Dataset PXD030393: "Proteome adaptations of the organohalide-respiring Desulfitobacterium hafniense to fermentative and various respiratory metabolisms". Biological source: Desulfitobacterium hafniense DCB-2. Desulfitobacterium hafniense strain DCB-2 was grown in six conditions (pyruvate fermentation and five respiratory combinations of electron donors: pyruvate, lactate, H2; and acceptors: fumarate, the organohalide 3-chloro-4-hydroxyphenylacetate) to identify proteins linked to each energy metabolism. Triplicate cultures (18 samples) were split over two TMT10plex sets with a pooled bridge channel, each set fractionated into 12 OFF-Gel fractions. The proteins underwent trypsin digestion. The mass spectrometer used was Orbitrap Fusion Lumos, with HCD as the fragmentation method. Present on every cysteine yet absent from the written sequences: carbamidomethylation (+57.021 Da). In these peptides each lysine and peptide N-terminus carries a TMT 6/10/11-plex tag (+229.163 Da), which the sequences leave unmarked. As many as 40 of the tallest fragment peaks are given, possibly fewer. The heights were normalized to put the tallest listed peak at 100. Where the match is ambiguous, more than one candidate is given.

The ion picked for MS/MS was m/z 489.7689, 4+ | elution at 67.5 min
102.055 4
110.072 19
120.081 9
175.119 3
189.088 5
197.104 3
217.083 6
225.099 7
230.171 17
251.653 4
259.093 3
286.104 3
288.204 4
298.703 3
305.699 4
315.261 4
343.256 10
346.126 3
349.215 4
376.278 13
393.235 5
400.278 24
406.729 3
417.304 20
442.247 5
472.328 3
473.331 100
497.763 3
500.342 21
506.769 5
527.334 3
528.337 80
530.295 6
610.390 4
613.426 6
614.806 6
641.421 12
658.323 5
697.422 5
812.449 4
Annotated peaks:
376.278  y1 +K
473.331  y2 +P
610.390  y3 +H
305.699  y3++
697.422  y4 +S
349.215  y4++
812.449  y5 +D
406.729  y5++
442.247  y6++ +A
506.769  y7++ +E
614.806  y9++ +SE
658.323  y10++ +S
343.256  b1 +L
400.278  b2 +G
528.337  b3 +Q
641.421  b4 +I
497.763  y7-H2O++
315.261  a1
500.342  a3
613.426  a4
189.088  internal SE-CO
197.104  internal SH-CO
217.083  internal SE
225.099  internal SH
259.093  internal EE
346.126  internal SEE
102.055  imm. E
110.072  imm. H
230.171  cleaved tag
Best match: LGQISSEEADSHPK [99%]
Mods: only the fixed ones | Error: +5.1 ppm | Taxon: Desulfitobacterium hafniense | Precursor neutral mass: 1955.046 Da | Stretches of unproven order: S6-E7